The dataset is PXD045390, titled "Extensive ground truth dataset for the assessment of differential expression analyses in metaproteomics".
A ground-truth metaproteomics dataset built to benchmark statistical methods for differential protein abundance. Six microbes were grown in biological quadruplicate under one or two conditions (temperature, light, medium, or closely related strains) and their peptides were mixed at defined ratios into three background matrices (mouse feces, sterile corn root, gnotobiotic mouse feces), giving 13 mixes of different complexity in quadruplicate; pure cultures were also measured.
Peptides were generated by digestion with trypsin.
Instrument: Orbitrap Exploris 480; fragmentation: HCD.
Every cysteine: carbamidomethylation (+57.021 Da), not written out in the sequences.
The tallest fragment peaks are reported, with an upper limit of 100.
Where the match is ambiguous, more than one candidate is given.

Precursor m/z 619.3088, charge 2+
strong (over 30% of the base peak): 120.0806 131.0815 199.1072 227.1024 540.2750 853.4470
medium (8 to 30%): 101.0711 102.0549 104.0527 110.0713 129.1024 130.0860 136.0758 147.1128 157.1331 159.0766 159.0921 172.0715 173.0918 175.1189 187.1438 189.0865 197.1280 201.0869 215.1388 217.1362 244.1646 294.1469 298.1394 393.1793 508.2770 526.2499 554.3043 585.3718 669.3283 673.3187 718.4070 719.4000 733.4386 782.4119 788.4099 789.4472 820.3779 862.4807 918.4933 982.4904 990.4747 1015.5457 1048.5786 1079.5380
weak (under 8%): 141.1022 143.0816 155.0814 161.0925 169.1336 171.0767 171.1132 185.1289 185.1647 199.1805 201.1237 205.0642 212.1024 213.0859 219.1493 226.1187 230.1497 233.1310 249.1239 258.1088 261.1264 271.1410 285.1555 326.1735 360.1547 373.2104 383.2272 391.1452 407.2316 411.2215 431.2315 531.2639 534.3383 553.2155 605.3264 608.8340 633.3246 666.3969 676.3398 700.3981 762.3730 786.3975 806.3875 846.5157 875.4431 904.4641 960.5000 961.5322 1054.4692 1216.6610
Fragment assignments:
| m/z | ion |
|---|---|
| 102.0549 | imm(E) |
| 104.0527 | imm(M) |
| 120.0806 | imm(F) |
| 129.1024 | y1-18 |
| 130.0860 | y1-17 |
| 131.0815 | a2 |
| 147.1128 | y1 |
| 159.0766 | b2 |
| 230.1497 | y2-64 |
| 294.1469 | y2 |
| 298.1394 | internal APE |
| 407.2316 | y3 |
| 411.2215 | internal PEAL |
| 508.2770 | y9-64^2 |
| 526.2499 | internal PEALD |
| 540.2750 | y9^2 |
| 554.3043 | y4 |
| 605.3264 | y5-64 |
| 669.3283 | y5 |
| 673.3187 | internal PEALDF |
| 782.4119 | y6 |
| 789.4472 | y7-64 |
| 853.4470 | y7 |
| 918.4933 | y8-64 |
| 982.4904 | y8 |
| 1015.5457 | y9-64 |
| 1079.5380 | y9 |
Top candidate: SAPEALDFIM(ox)K 99%
PTMs: oxidation on M10
Formula: C55H88N12O18S
Mass error: -2.4 ppm
Cleavages seen: 9 of 10